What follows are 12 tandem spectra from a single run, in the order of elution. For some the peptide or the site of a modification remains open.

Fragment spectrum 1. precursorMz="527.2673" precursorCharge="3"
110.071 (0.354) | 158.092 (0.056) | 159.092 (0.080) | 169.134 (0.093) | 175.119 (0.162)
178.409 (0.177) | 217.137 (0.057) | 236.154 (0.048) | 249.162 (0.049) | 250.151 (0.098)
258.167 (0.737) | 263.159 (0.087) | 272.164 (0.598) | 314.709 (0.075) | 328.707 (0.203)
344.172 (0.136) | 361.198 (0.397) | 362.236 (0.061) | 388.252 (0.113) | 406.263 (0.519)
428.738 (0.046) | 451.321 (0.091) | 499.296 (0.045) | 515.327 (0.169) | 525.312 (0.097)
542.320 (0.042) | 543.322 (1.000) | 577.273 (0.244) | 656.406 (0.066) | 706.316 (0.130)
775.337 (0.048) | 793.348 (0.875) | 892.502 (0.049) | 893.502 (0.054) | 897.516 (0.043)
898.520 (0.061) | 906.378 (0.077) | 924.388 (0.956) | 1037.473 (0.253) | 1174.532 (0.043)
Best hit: (+304.21)-THLMSESEWR
ID confidence: 0.99
Runners-up: -
Residues the ladder does not order: S7-E8
Fragment assignments:
110.071 (0.354) <immonium H> | 158.092 (0.056) <y1-NH3> | 159.092 (0.080) <immonium W> | 169.134 (0.093) <none> | 175.119 (0.162) <y1>
178.409 (0.177) <none> | 217.137 (0.057) <none> | 236.154 (0.048) <none> | 249.162 (0.049) <none> | 250.151 (0.098) <none>
258.167 (0.737) <none> | 263.159 (0.087) <b2-H2O 2+> | 272.164 (0.598) <b2 2+> | 314.709 (0.075) <none> | 328.707 (0.203) <b3 2+>
344.172 (0.136) <y2-NH3> | 361.198 (0.397) <y2> | 362.236 (0.061) <none> | 388.252 (0.113) <none> | 406.263 (0.519) <b1>
428.738 (0.046) <b5-H2O 2+> | 451.321 (0.091) <none> | 499.296 (0.045) <none> | 515.327 (0.169) <a2> | 525.312 (0.097) <b2-H2O>
542.320 (0.042) <none> | 543.322 (1.000) <b2> | 577.273 (0.244) <y4> | 656.406 (0.066) <b3> | 706.316 (0.130) <y5>
775.337 (0.048) <y6-H2O> | 793.348 (0.875) <y6> | 892.502 (0.049) <none> | 893.502 (0.054) <none> | 897.516 (0.043) <none>
898.520 (0.061) <none> | 906.378 (0.077) <y7-H2O> | 924.388 (0.956) <y7> | 1037.473 (0.253) <y8> | 1174.532 (0.043) <y9>

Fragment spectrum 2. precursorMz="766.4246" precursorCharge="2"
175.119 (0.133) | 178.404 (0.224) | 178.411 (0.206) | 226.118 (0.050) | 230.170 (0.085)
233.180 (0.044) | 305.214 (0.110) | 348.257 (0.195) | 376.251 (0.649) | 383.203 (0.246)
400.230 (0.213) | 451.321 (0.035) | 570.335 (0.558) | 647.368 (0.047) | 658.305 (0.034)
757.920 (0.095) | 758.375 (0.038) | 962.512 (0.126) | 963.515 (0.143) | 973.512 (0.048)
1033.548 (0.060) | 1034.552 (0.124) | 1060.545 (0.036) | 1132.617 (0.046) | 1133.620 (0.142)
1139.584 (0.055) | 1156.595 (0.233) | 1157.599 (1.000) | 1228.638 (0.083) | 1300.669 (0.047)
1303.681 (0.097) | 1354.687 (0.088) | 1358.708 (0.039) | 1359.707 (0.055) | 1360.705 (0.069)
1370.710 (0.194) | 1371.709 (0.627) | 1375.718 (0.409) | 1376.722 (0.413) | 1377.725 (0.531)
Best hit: (+304.21)-APSSLSDAVPQR
ID confidence: 0.99
Runners-up: -
Residues the ladder does not order: P2-S4, L5-D7, P10-Q11
Fragment assignments:
175.119 (0.133) <y1> | 178.404 (0.224) <none> | 178.411 (0.206) <none> | 226.118 (0.050) <none> | 230.170 (0.085) <none>
233.180 (0.044) <none> | 305.214 (0.110) <cleaved tag> | 348.257 (0.195) <a1> | 376.251 (0.649) <b1> | 383.203 (0.246) <y3-NH3>
400.230 (0.213) <y3> | 451.321 (0.035) <none> | 570.335 (0.558) <y5> | 647.368 (0.047) <b4> | 658.305 (0.034) <none>
757.920 (0.095) <none> | 758.375 (0.038) <none> | 962.512 (0.126) <b7> | 963.515 (0.143) <b7 iso1> | 973.512 (0.048) <none>
1033.548 (0.060) <b8> | 1034.552 (0.124) <none> | 1060.545 (0.036) <none> | 1132.617 (0.046) <b9> | 1133.620 (0.142) <none>
1139.584 (0.055) <none> | 1156.595 (0.233) <y11> | 1157.599 (1.000) <none> | 1228.638 (0.083) <none> | 1300.669 (0.047) <none>
1303.681 (0.097) <none> | 1354.687 (0.088) <none> | 1358.708 (0.039) <none> | 1359.707 (0.055) <none> | 1360.705 (0.069) <none>
1370.710 (0.194) <none> | 1371.709 (0.627) <none> | 1375.718 (0.409) <none> | 1376.722 (0.413) <none> | 1377.725 (0.531) <none>

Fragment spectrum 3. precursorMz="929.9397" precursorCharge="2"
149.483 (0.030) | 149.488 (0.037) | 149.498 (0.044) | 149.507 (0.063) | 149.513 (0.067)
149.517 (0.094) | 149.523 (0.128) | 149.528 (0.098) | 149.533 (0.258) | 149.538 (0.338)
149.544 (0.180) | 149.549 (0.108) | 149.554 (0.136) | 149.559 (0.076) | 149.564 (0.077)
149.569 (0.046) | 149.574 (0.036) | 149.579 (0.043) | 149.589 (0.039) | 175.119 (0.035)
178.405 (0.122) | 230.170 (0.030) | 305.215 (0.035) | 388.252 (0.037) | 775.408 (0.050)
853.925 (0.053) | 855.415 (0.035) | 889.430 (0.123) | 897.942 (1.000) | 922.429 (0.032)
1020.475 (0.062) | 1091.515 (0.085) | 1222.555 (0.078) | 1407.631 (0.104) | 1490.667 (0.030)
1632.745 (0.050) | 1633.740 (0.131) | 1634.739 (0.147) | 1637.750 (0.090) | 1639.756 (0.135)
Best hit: (+304.21)-M(+15.99)GQMAMGGAMGINNR
ID confidence: 0.90
Runners-up: -
Residues the ladder does not order: G2-Q3, G7-N14
Fragment assignments:
149.483 (0.030) <none> | 149.488 (0.037) <none> | 149.498 (0.044) <none> | 149.507 (0.063) <none> | 149.513 (0.067) <none>
149.517 (0.094) <none> | 149.523 (0.128) <none> | 149.528 (0.098) <none> | 149.533 (0.258) <none> | 149.538 (0.338) <none>
149.544 (0.180) <none> | 149.549 (0.108) <none> | 149.554 (0.136) <none> | 149.559 (0.076) <none> | 149.564 (0.077) <none>
149.569 (0.046) <none> | 149.574 (0.036) <none> | 149.579 (0.043) <none> | 149.589 (0.039) <none> | 175.119 (0.035) <y1>
178.405 (0.122) <none> | 230.170 (0.030) <none> | 305.215 (0.035) <cleaved tag> | 388.252 (0.037) <none> | 775.408 (0.050) <b5-CH4SO>
853.925 (0.053) <none> | 855.415 (0.035) <none> | 889.430 (0.123) <y9> | 897.942 (1.000) <precursor-CH4SO 2+> | 922.429 (0.032) <none>
1020.475 (0.062) <y10> | 1091.515 (0.085) <y11> | 1222.555 (0.078) <y12> | 1407.631 (0.104) <y14> | 1490.667 (0.030) <none>
1632.745 (0.050) <none> | 1633.740 (0.131) <none> | 1634.739 (0.147) <none> | 1637.750 (0.090) <none> | 1639.756 (0.135) <none>

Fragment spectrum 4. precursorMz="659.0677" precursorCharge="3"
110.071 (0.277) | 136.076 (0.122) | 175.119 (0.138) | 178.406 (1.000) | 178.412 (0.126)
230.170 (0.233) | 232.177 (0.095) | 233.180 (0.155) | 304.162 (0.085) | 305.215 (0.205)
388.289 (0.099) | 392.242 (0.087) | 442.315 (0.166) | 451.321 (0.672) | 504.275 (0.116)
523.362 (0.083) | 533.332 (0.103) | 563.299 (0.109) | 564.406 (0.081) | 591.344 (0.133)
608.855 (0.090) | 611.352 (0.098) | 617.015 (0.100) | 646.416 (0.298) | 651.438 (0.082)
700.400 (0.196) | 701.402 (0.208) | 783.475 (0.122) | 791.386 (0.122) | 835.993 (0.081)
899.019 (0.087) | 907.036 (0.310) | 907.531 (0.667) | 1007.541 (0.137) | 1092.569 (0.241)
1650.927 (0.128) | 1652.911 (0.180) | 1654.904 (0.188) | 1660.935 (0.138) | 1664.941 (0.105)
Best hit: (+304.21)-GQTIC(+57.02)IDK(+304.21)K(+304.21)
ID confidence: 0.90
Runners-up: -
Residues the ladder does not order: G1-T3, I4-D7
Fragment assignments:
110.071 (0.277) <none> | 136.076 (0.122) <none> | 175.119 (0.138) <none> | 178.406 (1.000) <none> | 178.412 (0.126) <none>
230.170 (0.233) <none> | 232.177 (0.095) <none> | 233.180 (0.155) <none> | 304.162 (0.085) <none> | 305.215 (0.205) <cleaved tag>
388.289 (0.099) <none> | 392.242 (0.087) <none> | 442.315 (0.166) <y2 2+> | 451.321 (0.672) <y1> | 504.275 (0.116) <none>
523.362 (0.083) <none> | 533.332 (0.103) <none> | 563.299 (0.109) <none> | 564.406 (0.081) <none> | 591.344 (0.133) <b3>
608.855 (0.090) <none> | 611.352 (0.098) <none> | 617.015 (0.100) <none> | 646.416 (0.298) <none> | 651.438 (0.082) <none>
700.400 (0.196) <none> | 701.402 (0.208) <none> | 783.475 (0.122) <none> | 791.386 (0.122) <none> | 835.993 (0.081) <none>
899.019 (0.087) <none> | 907.036 (0.310) <none> | 907.531 (0.667) <none> | 1007.541 (0.137) <none> | 1092.569 (0.241) <b7>
1650.927 (0.128) <none> | 1652.911 (0.180) <none> | 1654.904 (0.188) <none> | 1660.935 (0.138) <none> | 1664.941 (0.105) <none>

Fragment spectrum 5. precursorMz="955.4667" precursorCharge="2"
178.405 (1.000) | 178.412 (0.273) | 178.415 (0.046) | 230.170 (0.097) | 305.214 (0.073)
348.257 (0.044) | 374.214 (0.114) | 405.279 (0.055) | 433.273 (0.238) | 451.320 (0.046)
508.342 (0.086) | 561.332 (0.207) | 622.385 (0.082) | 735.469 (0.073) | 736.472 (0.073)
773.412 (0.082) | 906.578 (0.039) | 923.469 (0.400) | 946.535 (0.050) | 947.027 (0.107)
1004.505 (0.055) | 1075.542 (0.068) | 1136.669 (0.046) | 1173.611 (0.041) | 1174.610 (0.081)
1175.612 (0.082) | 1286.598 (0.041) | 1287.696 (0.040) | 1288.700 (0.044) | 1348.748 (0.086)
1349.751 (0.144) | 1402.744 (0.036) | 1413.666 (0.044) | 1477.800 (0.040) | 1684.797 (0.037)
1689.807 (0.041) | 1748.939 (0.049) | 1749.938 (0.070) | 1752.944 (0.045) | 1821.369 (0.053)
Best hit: (+304.21)-QTM(+15.99)FYTEVTDAQR
ID confidence: 0.60
Runners-up: -
Fragment assignments:
178.405 (1.000) <none> | 178.412 (0.273) <none> | 178.415 (0.046) <none> | 230.170 (0.097) <none> | 305.214 (0.073) <cleaved tag>
348.257 (0.044) <none> | 374.214 (0.114) <y3> | 405.279 (0.055) <a1> | 433.273 (0.238) <b1> | 451.320 (0.046) <none>
508.342 (0.086) <none> | 561.332 (0.207) <none> | 622.385 (0.082) <none> | 735.469 (0.073) <none> | 736.472 (0.073) <none>
773.412 (0.082) <none> | 906.578 (0.039) <none> | 923.469 (0.400) <precursor-CH4SO 2+> | 946.535 (0.050) <none> | 947.027 (0.107) <none>
1004.505 (0.055) <none> | 1075.542 (0.068) <none> | 1136.669 (0.046) <none> | 1173.611 (0.041) <none> | 1174.610 (0.081) <none>
1175.612 (0.082) <none> | 1286.598 (0.041) <none> | 1287.696 (0.040) <none> | 1288.700 (0.044) <none> | 1348.748 (0.086) <none>
1349.751 (0.144) <none> | 1402.744 (0.036) <none> | 1413.666 (0.044) <y12-CH4SO> | 1477.800 (0.040) <none> | 1684.797 (0.037) <none>
1689.807 (0.041) <none> | 1748.939 (0.049) <none> | 1749.938 (0.070) <none> | 1752.944 (0.045) <none> | 1821.369 (0.053) <none>
Probably co-isolated: (+304.21)-QQPDTEAVLNGK(+304.21)/2 at m/z 954.54, with y1 451.320, y2 508.342, b2 561.332, y3 622.385, y4 735.469, b4 773.412, b8 1173.611

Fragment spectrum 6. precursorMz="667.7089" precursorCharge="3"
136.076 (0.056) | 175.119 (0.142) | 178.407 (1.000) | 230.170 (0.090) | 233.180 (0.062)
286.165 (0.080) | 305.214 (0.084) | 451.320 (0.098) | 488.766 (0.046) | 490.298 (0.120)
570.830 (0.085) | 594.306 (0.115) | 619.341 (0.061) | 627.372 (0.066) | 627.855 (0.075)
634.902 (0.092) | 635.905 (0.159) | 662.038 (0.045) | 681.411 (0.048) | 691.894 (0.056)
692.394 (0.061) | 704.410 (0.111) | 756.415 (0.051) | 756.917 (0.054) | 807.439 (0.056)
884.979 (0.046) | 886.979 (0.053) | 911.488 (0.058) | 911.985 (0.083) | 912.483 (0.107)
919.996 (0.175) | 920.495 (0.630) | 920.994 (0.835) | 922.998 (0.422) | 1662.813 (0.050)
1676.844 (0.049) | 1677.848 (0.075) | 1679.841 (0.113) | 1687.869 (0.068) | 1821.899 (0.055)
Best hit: (+304.21)-SSDNK(+304.21)LEETLTR
ID confidence: 0.90
Runners-up: -
Residues the ladder does not order: S1-D3, N4-K5, T9-T11
Fragment assignments:
136.076 (0.056) <none> | 175.119 (0.142) <y1> | 178.407 (1.000) <none> | 230.170 (0.090) <none> | 233.180 (0.062) <none>
286.165 (0.080) <none> | 305.214 (0.084) <cleaved tag> | 451.320 (0.098) <none> | 488.766 (0.046) <none> | 490.298 (0.120) <y4>
570.830 (0.085) <b5 2+> | 594.306 (0.115) <b3> | 619.341 (0.061) <y5> | 627.372 (0.066) <b6 2+> | 627.855 (0.075) <none>
634.902 (0.092) <none> | 635.905 (0.159) <none> | 662.038 (0.045) <precursor-NH3 3+> | 681.411 (0.048) <none> | 691.894 (0.056) <b7 2+>
692.394 (0.061) <b7 2+ iso1> | 704.410 (0.111) <y9 2+> | 756.415 (0.051) <b8 2+> | 756.917 (0.054) <b8 2+ iso1> | 807.439 (0.056) <none>
884.979 (0.046) <none> | 886.979 (0.053) <none> | 911.488 (0.058) <none> | 911.985 (0.083) <none> | 912.483 (0.107) <none>
919.996 (0.175) <none> | 920.495 (0.630) <none> | 920.994 (0.835) <none> | 922.998 (0.422) <none> | 1662.813 (0.050) <none>
1676.844 (0.049) <none> | 1677.848 (0.075) <none> | 1679.841 (0.113) <none> | 1687.869 (0.068) <none> | 1821.899 (0.055) <none>

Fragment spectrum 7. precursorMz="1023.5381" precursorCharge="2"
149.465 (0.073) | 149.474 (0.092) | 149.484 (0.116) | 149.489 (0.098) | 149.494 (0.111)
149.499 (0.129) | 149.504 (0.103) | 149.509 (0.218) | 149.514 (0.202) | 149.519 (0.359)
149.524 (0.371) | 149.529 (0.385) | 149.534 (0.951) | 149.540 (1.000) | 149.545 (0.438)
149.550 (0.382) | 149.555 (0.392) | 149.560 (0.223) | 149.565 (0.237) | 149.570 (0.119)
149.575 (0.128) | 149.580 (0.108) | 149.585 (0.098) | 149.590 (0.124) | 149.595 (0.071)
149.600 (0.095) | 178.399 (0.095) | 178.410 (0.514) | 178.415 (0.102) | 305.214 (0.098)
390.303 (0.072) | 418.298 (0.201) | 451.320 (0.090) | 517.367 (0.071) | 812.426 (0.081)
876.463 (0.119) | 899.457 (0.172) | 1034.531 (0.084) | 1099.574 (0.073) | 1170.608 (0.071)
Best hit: (+304.21)-IVEDDASISSC(+57.02)NK(+304.21)
ID confidence: 0.90
Runners-up: -
Residues the ladder does not order: E3-D5, S10-N12
Fragment assignments:
149.465 (0.073) <none> | 149.474 (0.092) <none> | 149.484 (0.116) <none> | 149.489 (0.098) <none> | 149.494 (0.111) <none>
149.499 (0.129) <none> | 149.504 (0.103) <none> | 149.509 (0.218) <none> | 149.514 (0.202) <none> | 149.519 (0.359) <none>
149.524 (0.371) <none> | 149.529 (0.385) <none> | 149.534 (0.951) <none> | 149.540 (1.000) <none> | 149.545 (0.438) <none>
149.550 (0.382) <none> | 149.555 (0.392) <none> | 149.560 (0.223) <none> | 149.565 (0.237) <none> | 149.570 (0.119) <none>
149.575 (0.128) <none> | 149.580 (0.108) <none> | 149.585 (0.098) <none> | 149.590 (0.124) <none> | 149.595 (0.071) <none>
149.600 (0.095) <none> | 178.399 (0.095) <none> | 178.410 (0.514) <none> | 178.415 (0.102) <none> | 305.214 (0.098) <cleaved tag>
390.303 (0.072) <a1> | 418.298 (0.201) <b1> | 451.320 (0.090) <y1> | 517.367 (0.071) <b2> | 812.426 (0.081) <y4>
876.463 (0.119) <b5> | 899.457 (0.172) <y5> | 1034.531 (0.084) <b7> | 1099.574 (0.073) <y7> | 1170.608 (0.071) <y8>

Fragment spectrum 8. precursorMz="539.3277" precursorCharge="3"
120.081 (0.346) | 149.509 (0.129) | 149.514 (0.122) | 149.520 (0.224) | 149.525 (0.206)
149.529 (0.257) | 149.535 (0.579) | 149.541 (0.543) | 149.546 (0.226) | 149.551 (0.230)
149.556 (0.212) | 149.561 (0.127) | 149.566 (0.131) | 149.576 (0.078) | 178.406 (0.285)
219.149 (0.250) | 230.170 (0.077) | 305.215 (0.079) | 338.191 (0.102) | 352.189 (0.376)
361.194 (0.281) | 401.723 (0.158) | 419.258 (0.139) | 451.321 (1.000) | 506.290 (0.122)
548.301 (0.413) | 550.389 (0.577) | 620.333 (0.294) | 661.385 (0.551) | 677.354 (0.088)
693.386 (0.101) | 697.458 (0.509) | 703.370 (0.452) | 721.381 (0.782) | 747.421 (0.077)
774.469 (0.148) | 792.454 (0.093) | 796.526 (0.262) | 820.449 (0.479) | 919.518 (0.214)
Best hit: (+304.21)-NSNTVVFVK(+304.21)
ID confidence: 0.99
Runners-up: -
Residues the ladder does not order: none
Fragment assignments:
120.081 (0.346) <immonium F> | 149.509 (0.129) <none> | 149.514 (0.122) <none> | 149.520 (0.224) <none> | 149.525 (0.206) <none>
149.529 (0.257) <none> | 149.535 (0.579) <none> | 149.541 (0.543) <none> | 149.546 (0.226) <none> | 149.551 (0.230) <none>
149.556 (0.212) <none> | 149.561 (0.127) <none> | 149.566 (0.131) <none> | 149.576 (0.078) <none> | 178.406 (0.285) <none>
219.149 (0.250) <none> | 230.170 (0.077) <none> | 305.215 (0.079) <cleaved tag> | 338.191 (0.102) <none> | 352.189 (0.376) <none>
361.194 (0.281) <none> | 401.723 (0.158) <none> | 419.258 (0.139) <b1> | 451.321 (1.000) <y1> | 506.290 (0.122) <b2>
548.301 (0.413) <none> | 550.389 (0.577) <y2> | 620.333 (0.294) <b3> | 661.385 (0.551) <none> | 677.354 (0.088) <none>
693.386 (0.101) <a4> | 697.458 (0.509) <y3> | 703.370 (0.452) <b4-H2O> | 721.381 (0.782) <b4> | 747.421 (0.077) <none>
774.469 (0.148) <none> | 792.454 (0.093) <a5> | 796.526 (0.262) <y4> | 820.449 (0.479) <b5> | 919.518 (0.214) <b6>

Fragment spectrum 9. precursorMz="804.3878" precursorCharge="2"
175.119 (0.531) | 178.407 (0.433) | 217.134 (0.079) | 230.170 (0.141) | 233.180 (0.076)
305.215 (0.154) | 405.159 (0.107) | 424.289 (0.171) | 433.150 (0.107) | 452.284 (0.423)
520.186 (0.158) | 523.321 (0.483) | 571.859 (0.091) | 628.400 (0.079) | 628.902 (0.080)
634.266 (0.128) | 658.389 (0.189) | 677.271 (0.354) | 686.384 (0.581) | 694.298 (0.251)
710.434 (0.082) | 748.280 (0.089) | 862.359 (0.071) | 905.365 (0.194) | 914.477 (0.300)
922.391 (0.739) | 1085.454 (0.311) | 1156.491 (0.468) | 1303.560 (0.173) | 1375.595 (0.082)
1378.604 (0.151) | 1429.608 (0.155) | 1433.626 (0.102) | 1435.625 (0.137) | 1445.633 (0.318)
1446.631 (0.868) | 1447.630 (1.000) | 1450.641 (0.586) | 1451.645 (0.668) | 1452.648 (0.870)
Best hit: (+304.21)-FAYPMPFC(+57.02)DR
ID confidence: 0.99
Runners-up: -
Residues the ladder does not order: P4-M5, P6-D9
Fragment assignments:
175.119 (0.531) <y1> | 178.407 (0.433) <none> | 217.134 (0.079) <none> | 230.170 (0.141) <none> | 233.180 (0.076) <none>
305.215 (0.154) <cleaved tag> | 405.159 (0.107) <internal-PFC(+57.02)> | 424.289 (0.171) <a1> | 433.150 (0.107) <y3-NH3> | 452.284 (0.423) <b1>
520.186 (0.158) <internal-PFC(+57.02)D> | 523.321 (0.483) <b2> | 571.859 (0.091) <none> | 628.400 (0.079) <none> | 628.902 (0.080) <none>
634.266 (0.128) <none> | 658.389 (0.189) <a3> | 677.271 (0.354) <y5-NH3> | 686.384 (0.581) <b3> | 694.298 (0.251) <y5>
710.434 (0.082) <none> | 748.280 (0.089) <internal-PMPFC(+57.02)D> | 862.359 (0.071) <none> | 905.365 (0.194) <y7-NH3> | 914.477 (0.300) <b5>
922.391 (0.739) <y7> | 1085.454 (0.311) <y8> | 1156.491 (0.468) <y9> | 1303.560 (0.173) <none> | 1375.595 (0.082) <none>
1378.604 (0.151) <none> | 1429.608 (0.155) <none> | 1433.626 (0.102) <none> | 1435.625 (0.137) <none> | 1445.633 (0.318) <none>
1446.631 (0.868) <none> | 1447.630 (1.000) <none> | 1450.641 (0.586) <none> | 1451.645 (0.668) <none> | 1452.648 (0.870) <none>

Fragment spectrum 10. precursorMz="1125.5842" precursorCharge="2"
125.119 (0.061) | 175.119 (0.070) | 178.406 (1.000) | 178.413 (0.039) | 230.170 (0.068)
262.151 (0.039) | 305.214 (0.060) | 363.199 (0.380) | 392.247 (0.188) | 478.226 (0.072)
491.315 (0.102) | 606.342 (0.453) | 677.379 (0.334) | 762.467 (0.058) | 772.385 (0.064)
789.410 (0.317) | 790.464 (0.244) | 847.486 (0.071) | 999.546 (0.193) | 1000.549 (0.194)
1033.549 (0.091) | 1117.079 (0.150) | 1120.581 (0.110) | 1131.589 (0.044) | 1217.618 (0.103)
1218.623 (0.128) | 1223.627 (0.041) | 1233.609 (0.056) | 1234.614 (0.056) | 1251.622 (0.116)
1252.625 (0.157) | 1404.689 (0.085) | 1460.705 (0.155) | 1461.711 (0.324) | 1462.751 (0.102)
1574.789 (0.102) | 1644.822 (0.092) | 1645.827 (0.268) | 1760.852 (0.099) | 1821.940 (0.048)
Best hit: (+304.21)-SVDAIGGESMPIPTIDTSR
ID confidence: 0.99
Runners-up: -
Residues the ladder does not order: G7-E8, P11-I12, P13-I15
Fragment assignments:
125.119 (0.061) <none> | 175.119 (0.070) <y1> | 178.406 (1.000) <none> | 178.413 (0.039) <none> | 230.170 (0.068) <none>
262.151 (0.039) <y2> | 305.214 (0.060) <cleaved tag> | 363.199 (0.380) <y3> | 392.247 (0.188) <b1> | 478.226 (0.072) <y4>
491.315 (0.102) <b2> | 606.342 (0.453) <b3> | 677.379 (0.334) <b4> | 762.467 (0.058) <a5> | 772.385 (0.064) <y7-NH3>
789.410 (0.317) <y7> | 790.464 (0.244) <b5> | 847.486 (0.071) <b6> | 999.546 (0.193) <y9> | 1000.549 (0.194) <y9 iso1>
1033.549 (0.091) <b8> | 1117.079 (0.150) <precursor-NH3 2+> | 1120.581 (0.110) <b9> | 1131.589 (0.044) <none> | 1217.618 (0.103) <y11>
1218.623 (0.128) <y11 iso1> | 1223.627 (0.041) <a10> | 1233.609 (0.056) <b10-H2O> | 1234.614 (0.056) <b10-H2O iso1> | 1251.622 (0.116) <b10>
1252.625 (0.157) <b10 iso1> | 1404.689 (0.085) <none> | 1460.705 (0.155) <y14> | 1461.711 (0.324) <none> | 1462.751 (0.102) <none>
1574.789 (0.102) <none> | 1644.822 (0.092) <y16> | 1645.827 (0.268) <none> | 1760.852 (0.099) <none> | 1821.940 (0.048) <none>

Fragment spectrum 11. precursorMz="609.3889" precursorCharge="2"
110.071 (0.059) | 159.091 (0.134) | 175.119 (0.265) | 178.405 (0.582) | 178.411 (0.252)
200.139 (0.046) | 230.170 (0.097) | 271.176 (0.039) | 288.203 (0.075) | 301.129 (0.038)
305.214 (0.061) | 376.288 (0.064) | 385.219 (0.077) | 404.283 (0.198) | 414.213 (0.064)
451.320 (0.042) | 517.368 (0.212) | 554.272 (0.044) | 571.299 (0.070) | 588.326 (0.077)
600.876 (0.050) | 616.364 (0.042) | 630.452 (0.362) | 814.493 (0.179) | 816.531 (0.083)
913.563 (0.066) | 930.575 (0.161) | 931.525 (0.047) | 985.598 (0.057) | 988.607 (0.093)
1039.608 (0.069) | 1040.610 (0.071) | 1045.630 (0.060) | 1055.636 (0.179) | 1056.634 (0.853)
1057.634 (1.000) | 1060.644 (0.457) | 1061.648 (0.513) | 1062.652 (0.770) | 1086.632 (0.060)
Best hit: (+304.21)-VLIWNIR
ID confidence: 0.99
Runners-up: -
Residues the ladder does not order: none
Fragment assignments:
110.071 (0.059) <none> | 159.091 (0.134) <immonium W> | 175.119 (0.265) <y1> | 178.405 (0.582) <none> | 178.411 (0.252) <none>
200.139 (0.046) <none> | 230.170 (0.097) <none> | 271.176 (0.039) <y2-NH3> | 288.203 (0.075) <y2> | 301.129 (0.038) <none>
305.214 (0.061) <cleaved tag> | 376.288 (0.064) <a1> | 385.219 (0.077) <y3-NH3> | 404.283 (0.198) <b1> | 414.213 (0.064) <internal-IWN>
451.320 (0.042) <none> | 517.368 (0.212) <b2> | 554.272 (0.044) <none> | 571.299 (0.070) <y4-NH3> | 588.326 (0.077) <y4>
600.876 (0.050) <precursor-NH3 2+> | 616.364 (0.042) <none> | 630.452 (0.362) <b3> | 814.493 (0.179) <y6> | 816.531 (0.083) <b4>
913.563 (0.066) <none> | 930.575 (0.161) <b5> | 931.525 (0.047) <none> | 985.598 (0.057) <none> | 988.607 (0.093) <none>
1039.608 (0.069) <none> | 1040.610 (0.071) <none> | 1045.630 (0.060) <none> | 1055.636 (0.179) <none> | 1056.634 (0.853) <none>
1057.634 (1.000) <none> | 1060.644 (0.457) <none> | 1061.648 (0.513) <none> | 1062.652 (0.770) <none> | 1086.632 (0.060) <none>

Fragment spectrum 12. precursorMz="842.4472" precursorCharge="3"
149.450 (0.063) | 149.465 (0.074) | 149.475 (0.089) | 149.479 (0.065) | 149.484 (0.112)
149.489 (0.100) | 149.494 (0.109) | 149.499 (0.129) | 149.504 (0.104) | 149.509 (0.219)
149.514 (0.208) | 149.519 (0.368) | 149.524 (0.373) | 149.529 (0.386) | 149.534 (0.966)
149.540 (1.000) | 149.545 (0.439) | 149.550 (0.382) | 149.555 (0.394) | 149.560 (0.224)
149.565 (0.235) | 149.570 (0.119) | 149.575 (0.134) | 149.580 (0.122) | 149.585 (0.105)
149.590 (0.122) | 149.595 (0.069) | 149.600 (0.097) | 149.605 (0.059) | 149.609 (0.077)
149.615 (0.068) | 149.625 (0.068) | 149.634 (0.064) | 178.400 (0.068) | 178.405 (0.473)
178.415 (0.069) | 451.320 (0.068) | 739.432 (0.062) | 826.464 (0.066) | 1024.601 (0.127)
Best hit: (+304.21)-LSSFSC(+57.02)GQASATPFTDIK(+304.21)
ID confidence: 0.60
Runners-up: -
Fragment assignments:
149.450 (0.063) <none> | 149.465 (0.074) <none> | 149.475 (0.089) <none> | 149.479 (0.065) <none> | 149.484 (0.112) <none>
149.489 (0.100) <none> | 149.494 (0.109) <none> | 149.499 (0.129) <none> | 149.504 (0.104) <none> | 149.509 (0.219) <none>
149.514 (0.208) <none> | 149.519 (0.368) <none> | 149.524 (0.373) <none> | 149.529 (0.386) <none> | 149.534 (0.966) <none>
149.540 (1.000) <none> | 149.545 (0.439) <none> | 149.550 (0.382) <none> | 149.555 (0.394) <none> | 149.560 (0.224) <none>
149.565 (0.235) <none> | 149.570 (0.119) <none> | 149.575 (0.134) <none> | 149.580 (0.122) <none> | 149.585 (0.105) <none>
149.590 (0.122) <none> | 149.595 (0.069) <none> | 149.600 (0.097) <none> | 149.605 (0.059) <none> | 149.609 (0.077) <none>
149.615 (0.068) <none> | 149.625 (0.068) <none> | 149.634 (0.064) <none> | 178.400 (0.068) <none> | 178.405 (0.473) <none>
178.415 (0.069) <none> | 451.320 (0.068) <y1> | 739.432 (0.062) <b4> | 826.464 (0.066) <b5> | 1024.601 (0.127) <y6>

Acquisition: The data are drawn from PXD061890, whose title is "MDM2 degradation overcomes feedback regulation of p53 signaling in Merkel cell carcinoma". Biological source: Homo sapiens. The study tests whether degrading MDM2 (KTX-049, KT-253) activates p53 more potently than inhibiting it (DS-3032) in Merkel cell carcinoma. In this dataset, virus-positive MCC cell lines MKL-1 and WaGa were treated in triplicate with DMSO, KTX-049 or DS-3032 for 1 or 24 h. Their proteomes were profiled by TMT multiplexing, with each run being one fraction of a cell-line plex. Digest: trypsin. Instrument: Orbitrap Fusion Lumos; fragmentation: HCD.